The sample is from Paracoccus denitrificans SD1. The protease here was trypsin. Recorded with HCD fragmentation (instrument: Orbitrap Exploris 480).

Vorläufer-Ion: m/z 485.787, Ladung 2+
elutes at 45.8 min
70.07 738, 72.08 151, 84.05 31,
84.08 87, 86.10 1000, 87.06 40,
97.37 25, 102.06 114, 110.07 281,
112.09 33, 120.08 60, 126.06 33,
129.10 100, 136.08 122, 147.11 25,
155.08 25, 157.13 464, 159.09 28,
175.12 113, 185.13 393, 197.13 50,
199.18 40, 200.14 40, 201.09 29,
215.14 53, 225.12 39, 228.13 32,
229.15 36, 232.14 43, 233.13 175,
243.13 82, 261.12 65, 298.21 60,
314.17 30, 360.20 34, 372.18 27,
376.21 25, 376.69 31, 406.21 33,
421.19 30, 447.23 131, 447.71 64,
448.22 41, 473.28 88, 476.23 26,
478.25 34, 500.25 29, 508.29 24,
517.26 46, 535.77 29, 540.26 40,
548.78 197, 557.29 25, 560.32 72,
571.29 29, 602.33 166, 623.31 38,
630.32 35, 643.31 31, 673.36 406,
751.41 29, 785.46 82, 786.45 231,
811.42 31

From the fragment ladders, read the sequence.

At charge 2+, a precursor m/z of 485.787 gives a neutral mass of 969.559 Da.

Starting from water plus a proton (19.018), the y series reads from the C-terminus:
y1 175.12: +156.10 = R
y2 232.14: +57.02 = G
y3 360.20: +128.06 = Q
y4 473.28: +113.08 = L/I
y5 602.33: +129.05 = E
y6 673.36: +71.03 = A
y7 786.45: +113.09 = L/I
Gap from the last y ion to MH+: 184.12 = maybe A + L/I; order not shown

For the b series, read from the N-terminus and start from a proton (1.007):
b2 185.13: +184.12 = maybe A + L/I; order not shown
b3 298.21: +113.08 = L/I

Together the steps give <184.12>LAELQGR, with each open stretch written as its mass. Mass does not tell L from I, so L stands for either.

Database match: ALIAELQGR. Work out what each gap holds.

Gap 184.12 -> AL (184.121)
Whole peptide: calculated 969.561 Da, measured 969.559.

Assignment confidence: 99%
Labelled peaks:
mz,ion
86.10,immonium L/I
157.13,a2
673.36,y6
185.13,b2
786.45,y7
602.33,y5
102.06,immonium E
175.12,y1
473.28,y4
243.13,int. EL
298.21,b3
215.14,int. EL-CO
232.14,y2
225.12,int. EL-H2O
360.20,y3
112.09,immonium R-NH3
84.05,immonium E-H2O
314.17,int. IAE
201.09,int. AE